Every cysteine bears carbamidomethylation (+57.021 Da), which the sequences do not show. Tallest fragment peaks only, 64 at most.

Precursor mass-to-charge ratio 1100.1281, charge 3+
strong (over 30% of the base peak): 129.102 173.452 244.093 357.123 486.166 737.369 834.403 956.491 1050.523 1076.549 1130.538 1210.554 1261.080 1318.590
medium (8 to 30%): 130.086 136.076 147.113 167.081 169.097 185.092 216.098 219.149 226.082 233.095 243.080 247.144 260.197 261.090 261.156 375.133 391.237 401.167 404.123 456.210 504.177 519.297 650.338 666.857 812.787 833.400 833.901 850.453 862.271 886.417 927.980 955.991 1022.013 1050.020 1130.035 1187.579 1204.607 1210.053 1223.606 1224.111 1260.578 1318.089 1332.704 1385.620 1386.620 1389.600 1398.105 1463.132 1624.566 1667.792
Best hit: EMNECDTCCGMGGSYTIKQPEISMQMLK [very strong]
Mods: only the fixed ones
Molecular formula: C132H216N36O48S7
Calculated monoisotopic mass: 3297.3613 Da
Mass error: +0.4 ppm
Share of listed intensity explained: 73%
Cleavages seen: 19 of 27
Protein match: Oxidoreductase, YkgE/YkgF-like (SMUL_1318, A0AA86ALB8)
Position in protein: 631-658
Protein's organism: Sulfurospirillum multivorans
Residues the ladder does not order: E1-M2, G10-M11, G12-I17, P20-E21
What each peak is: y1 (147.113) | y2 (260.197) | y3 (391.237) | y4 (519.297) | y5 (650.338) | y6 (737.369) | y7 (850.453) | y9 (1076.549) | y10 (1204.607) | y11 (1332.704) | y11(2+) (666.857) | y17(2+) (955.991) | y19(2+) (1050.020) | y20(2+) (1130.035) | y21(2+) (1210.053) | y22(2+) (1260.578) | y23(2+) (1318.089) | y24(2+) (1398.105) | b2 (261.090) | b3 (375.133) | b4 (504.177) | y1-H2O (129.102) | y1-NH3 (130.086) | y10-NH3 (1187.579) | y24-NH3(2+) (1389.600) | b2-H2O (243.080) | b3-H2O (357.123) | b4-H2O (486.166) | b7-H2O (862.271) | a2 (233.095) | int(NE-CO) (216.098) | int(NE-H2O) (226.082) | int(NE) (244.093) | int(NEC) (404.123) | imm. Y (136.076) | y17(2+) 13C (956.491) | y19(2+) 13C (1050.523) | y20(2+) 13C (1130.538) | y21(2+) 13C (1210.554) | y22(2+) 13C (1261.080) | y23(2+) 13C (1318.590)

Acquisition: Species listed for the study: Sulfurospirillum multivorans and Sulfurospirillum cavolei NBRC 109482. Sample details: material: cells; extract: crude extract, short SDS gel cleanup. Protease for the digest: trypsin. MS2 spectra: HCD, acquired on Orbitrap Fusion.